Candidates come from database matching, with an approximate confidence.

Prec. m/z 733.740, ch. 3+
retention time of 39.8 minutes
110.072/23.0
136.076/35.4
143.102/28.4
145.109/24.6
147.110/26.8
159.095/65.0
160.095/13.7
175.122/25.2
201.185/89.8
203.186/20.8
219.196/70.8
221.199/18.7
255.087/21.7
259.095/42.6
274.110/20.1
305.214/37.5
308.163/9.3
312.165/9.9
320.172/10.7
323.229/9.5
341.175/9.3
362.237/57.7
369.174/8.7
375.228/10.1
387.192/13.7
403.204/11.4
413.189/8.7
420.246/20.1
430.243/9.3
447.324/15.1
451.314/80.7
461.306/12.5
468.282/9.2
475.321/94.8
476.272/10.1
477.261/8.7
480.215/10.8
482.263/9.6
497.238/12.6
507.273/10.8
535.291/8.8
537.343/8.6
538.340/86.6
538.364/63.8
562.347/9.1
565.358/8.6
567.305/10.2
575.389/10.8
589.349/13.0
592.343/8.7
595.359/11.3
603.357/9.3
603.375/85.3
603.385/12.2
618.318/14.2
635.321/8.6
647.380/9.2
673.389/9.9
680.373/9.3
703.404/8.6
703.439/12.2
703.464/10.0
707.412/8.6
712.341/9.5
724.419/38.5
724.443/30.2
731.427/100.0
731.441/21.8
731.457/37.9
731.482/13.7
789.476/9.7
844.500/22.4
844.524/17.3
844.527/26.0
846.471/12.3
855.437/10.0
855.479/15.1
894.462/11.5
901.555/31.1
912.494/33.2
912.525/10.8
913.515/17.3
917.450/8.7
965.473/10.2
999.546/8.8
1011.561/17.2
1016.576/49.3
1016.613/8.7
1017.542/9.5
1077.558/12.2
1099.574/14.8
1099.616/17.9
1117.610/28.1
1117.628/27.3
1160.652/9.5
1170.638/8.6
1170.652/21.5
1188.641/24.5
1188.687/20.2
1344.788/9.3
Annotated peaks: {"451.314": "y1", "538.340": "y2", "724.419": "y3", "855.479": "y4", "912.494": "y5", "1011.561": "y6", "362.237": "b1", "475.321": "b2", "603.375": "b3", "731.441": "b4", "844.524": "b5", "901.555": "b6", "1016.576": "b7", "1117.610": "b8", "1188.641": "b9", "707.412": "y3-17", "999.546": "b7-17", "1099.616": "b8-18", "1170.638": "b9-18", "447.324": "a2", "575.389": "a3", "703.439": "a4", "305.214": "tag ion"}
Likeliest peptide: (+304.21)-GLQQLGDTAVGMWSK(+304.21) (very high, 99%)
PTMs: an iTRAQ 8-plex tag on the N-terminus and an iTRAQ 8-plex tag on K15 | Monoisotopic mass: 2198.1979 Da | Share of listed intensity explained: 36% | Cleavages seen: 14 of 14 | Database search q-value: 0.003 | From protein: Pyruvate kinase (DS421_19g676130, A0A6B9VHT6) | Residues: 90-104

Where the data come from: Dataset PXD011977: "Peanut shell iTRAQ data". Taxon: Arachis hypogaea. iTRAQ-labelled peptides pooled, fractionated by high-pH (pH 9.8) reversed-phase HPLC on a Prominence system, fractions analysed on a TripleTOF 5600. The sample: run type: fraction series; material: shell; extract: high-pH reversed-phase peptide fraction; itraq channels: mixed treatment conditions. The digest was prepared with trypsin. Instrument used: TripleTOF 5600.